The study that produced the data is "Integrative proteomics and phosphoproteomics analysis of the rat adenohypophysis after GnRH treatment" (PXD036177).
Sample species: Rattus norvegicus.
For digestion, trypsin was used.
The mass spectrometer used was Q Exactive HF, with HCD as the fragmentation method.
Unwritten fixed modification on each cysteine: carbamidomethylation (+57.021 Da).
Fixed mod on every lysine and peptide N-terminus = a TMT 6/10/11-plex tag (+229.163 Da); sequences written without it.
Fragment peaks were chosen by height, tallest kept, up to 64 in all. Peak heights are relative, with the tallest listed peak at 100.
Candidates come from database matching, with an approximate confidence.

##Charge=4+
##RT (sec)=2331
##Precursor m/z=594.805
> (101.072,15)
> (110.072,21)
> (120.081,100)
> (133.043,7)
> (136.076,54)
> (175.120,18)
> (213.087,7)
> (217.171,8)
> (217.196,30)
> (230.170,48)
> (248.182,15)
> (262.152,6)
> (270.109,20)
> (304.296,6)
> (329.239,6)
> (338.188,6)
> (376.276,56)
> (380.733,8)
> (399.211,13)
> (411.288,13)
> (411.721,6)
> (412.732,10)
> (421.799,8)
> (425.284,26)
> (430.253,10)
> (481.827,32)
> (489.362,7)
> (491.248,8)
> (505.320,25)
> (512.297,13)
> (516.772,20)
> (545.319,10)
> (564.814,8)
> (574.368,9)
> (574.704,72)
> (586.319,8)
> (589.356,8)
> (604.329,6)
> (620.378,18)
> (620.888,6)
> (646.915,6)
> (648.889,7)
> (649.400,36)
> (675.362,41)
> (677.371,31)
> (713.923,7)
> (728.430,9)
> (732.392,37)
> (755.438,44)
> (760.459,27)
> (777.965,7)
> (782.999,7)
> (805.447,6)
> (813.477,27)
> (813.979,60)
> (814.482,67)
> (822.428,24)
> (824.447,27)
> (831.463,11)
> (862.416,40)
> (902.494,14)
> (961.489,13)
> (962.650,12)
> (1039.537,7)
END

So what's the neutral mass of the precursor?
2375.191 Da, calculated as (m/z − 1.00728) × 4.

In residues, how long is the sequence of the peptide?
18 residues long.

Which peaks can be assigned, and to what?
101.07 [Q immonium], 120.08 [F immonium], 133.04 [C(cam) immonium], 136.08 [Y immonium], 230.17 [intact tag], 376.28 [y1], 491.25 [b2], 505.32 [y2], 586.32 [b3-H2O], 604.33 [b3], 675.36 [b4], 677.37 [y4], 732.39 [b5], 824.45 [y5], 831.46 [b6], 902.49 [b7], 1039.54 [y7]

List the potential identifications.
- CTIAGVAYGQSSQFGDEK - high, 99%

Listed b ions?
b2, b3, b4, b5, b6 and b7.